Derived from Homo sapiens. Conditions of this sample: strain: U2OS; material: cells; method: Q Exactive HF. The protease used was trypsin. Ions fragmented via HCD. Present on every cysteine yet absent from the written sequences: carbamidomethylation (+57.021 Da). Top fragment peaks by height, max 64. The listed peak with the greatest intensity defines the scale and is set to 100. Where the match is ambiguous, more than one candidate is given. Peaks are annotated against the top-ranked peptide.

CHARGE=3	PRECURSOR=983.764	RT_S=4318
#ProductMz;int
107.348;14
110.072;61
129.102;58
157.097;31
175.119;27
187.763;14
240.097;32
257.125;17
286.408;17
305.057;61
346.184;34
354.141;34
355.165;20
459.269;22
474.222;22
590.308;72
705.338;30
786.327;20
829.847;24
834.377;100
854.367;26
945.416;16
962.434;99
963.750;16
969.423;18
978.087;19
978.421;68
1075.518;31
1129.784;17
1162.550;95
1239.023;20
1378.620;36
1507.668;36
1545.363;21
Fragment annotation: 175.12 (y_1), 346.18 (y_3), 459.27 (y_4), 590.31 (y_5), 705.34 (y_6), 834.38 (y_7), 962.43 (y_8), 1075.52 (y_9), 1162.55 (y_10), 1378.62 (y_12), 1507.67 (y_13), 157.10 (b_1), 474.22 (b_4), 786.33 (b_13++), 829.85 (b_14++), 945.42 (y_8-NH3), 355.17 (b_3-H2O), 129.10 (a_1), 978.09 (parent-NH3+++), 110.07 (imm(H))
Peptide matches:
1. [+43.0058]-LTDTSKDEENHEESESLQEDMLGNR	confident
Mods: carbamylation on the N-terminus; Matched intensity: 69%; Bonds covered: 14 of 24; Precursor neutral mass: 2948.270 Da